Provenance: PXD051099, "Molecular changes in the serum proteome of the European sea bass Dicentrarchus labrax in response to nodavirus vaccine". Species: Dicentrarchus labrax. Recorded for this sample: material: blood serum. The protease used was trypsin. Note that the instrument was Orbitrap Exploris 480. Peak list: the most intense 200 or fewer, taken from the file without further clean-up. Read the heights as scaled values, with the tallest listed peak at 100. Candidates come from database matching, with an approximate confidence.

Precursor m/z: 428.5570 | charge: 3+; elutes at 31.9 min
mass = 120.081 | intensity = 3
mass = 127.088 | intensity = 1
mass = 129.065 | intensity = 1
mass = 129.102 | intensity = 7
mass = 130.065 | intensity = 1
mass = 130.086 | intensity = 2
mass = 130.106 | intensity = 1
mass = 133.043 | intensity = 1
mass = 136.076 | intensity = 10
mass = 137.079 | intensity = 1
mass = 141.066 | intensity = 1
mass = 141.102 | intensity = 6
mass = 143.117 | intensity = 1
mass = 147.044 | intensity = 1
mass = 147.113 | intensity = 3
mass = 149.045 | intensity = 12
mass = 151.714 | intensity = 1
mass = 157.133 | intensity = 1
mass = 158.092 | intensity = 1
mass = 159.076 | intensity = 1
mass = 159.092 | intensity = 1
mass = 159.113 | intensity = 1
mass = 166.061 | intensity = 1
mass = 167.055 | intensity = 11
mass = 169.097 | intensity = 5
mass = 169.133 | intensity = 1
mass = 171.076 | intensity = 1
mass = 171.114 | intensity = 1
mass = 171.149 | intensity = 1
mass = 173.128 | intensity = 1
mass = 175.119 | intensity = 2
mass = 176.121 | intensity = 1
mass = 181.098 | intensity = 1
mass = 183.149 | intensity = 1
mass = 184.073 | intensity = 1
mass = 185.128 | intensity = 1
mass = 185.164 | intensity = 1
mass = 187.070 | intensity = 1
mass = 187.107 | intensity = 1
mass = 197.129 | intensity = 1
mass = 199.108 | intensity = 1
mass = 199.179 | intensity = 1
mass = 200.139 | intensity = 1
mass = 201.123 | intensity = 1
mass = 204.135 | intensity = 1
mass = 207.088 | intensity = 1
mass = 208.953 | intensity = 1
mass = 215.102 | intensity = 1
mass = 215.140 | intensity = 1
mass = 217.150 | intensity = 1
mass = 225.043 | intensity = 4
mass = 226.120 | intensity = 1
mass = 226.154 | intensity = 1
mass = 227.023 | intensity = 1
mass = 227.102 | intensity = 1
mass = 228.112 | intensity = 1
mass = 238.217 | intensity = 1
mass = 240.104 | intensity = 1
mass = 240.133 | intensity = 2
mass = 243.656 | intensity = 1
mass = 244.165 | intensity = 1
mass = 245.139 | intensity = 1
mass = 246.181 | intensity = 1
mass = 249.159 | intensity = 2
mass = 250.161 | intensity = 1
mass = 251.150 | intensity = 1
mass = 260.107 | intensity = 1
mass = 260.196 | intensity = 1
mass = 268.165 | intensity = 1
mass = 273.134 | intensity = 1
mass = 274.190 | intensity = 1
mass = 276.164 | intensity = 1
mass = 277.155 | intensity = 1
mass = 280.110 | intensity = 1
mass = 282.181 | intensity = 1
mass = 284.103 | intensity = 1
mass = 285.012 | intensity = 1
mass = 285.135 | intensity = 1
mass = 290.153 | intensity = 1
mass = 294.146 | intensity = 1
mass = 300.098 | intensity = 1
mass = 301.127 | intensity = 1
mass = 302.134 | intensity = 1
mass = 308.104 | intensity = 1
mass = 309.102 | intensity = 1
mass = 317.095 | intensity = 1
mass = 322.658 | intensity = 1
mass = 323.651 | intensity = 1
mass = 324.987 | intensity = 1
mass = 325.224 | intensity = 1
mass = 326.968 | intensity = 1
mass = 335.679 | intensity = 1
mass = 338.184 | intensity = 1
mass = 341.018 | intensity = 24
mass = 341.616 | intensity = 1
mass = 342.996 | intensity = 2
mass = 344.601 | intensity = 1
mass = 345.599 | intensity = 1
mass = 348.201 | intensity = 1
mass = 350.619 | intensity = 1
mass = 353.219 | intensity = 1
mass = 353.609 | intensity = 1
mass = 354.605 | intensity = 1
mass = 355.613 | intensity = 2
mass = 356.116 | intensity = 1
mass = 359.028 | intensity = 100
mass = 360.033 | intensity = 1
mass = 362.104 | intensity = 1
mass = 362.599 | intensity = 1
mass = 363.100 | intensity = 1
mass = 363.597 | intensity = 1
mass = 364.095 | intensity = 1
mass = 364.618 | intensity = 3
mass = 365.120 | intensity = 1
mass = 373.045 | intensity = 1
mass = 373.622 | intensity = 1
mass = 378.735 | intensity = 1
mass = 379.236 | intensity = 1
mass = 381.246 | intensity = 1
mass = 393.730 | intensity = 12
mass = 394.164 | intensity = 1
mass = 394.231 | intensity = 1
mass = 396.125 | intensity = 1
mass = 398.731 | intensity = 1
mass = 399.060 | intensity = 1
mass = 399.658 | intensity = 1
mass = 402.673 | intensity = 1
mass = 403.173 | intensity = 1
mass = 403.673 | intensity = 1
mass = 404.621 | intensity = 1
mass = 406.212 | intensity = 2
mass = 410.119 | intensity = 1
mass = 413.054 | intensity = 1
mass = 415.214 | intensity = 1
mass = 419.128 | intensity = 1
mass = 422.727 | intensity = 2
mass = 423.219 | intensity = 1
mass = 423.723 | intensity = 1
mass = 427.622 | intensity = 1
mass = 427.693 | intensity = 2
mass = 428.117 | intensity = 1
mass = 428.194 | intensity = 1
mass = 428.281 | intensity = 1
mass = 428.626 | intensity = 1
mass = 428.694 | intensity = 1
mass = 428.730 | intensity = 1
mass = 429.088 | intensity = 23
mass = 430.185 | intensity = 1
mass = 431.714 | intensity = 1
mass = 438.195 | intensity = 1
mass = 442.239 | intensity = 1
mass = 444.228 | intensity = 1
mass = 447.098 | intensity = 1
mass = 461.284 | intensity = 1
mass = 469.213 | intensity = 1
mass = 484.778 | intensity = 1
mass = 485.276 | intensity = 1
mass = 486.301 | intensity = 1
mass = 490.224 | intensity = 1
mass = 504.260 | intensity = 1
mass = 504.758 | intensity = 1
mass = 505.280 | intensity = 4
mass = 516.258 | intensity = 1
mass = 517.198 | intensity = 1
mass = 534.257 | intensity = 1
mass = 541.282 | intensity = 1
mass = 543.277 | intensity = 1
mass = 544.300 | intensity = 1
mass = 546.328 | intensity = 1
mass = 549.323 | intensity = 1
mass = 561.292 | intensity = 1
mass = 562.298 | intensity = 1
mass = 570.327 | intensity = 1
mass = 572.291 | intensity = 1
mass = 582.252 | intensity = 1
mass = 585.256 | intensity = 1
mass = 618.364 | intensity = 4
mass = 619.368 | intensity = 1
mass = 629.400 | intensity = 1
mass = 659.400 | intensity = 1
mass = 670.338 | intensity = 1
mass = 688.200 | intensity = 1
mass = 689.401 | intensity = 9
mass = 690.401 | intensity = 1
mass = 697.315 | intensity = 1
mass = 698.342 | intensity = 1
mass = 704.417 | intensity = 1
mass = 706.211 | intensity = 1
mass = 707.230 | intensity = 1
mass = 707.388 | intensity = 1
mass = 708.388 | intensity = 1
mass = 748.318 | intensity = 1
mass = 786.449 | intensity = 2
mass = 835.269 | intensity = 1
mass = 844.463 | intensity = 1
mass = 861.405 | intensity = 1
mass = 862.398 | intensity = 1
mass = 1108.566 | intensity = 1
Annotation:
- 136.08: imm. Y
- 129.10: y1-H2O
- 147.11: y1
- 120.08: imm. F
- 249.16: a2
- 130.09: y1-NH3
- 422.73: y6++
- 260.20: y2
- 137.08: imm. Y iso1
- 707.39: y5
- 504.26: y7++
- 570.33: y4
- 504.76: y7++ iso1
- 130.11: y1-H2O iso1
- 250.16: a2 iso1
- 708.39: y5 iso1
- 861.41: b6
- 277.16: b2
- 844.46: y6
Top hit: YIYHHFYLK
Assignment confidence: good, 90%
Also possible: none
Molecular formula: C66H86N14O13 | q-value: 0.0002 | Protein's organism: Dicentrarchus labrax | Residues whose order the peaks leave open: Y1-I2
Looks chimeric with: APAIVC[+57.0215]VK/2 at m/z 429.25, with b2 169.10, b3 240.13, y2 246.18, b4 353.22, y3 406.21, y4 505.28, y5 618.36, y6 689.40, y7 786.45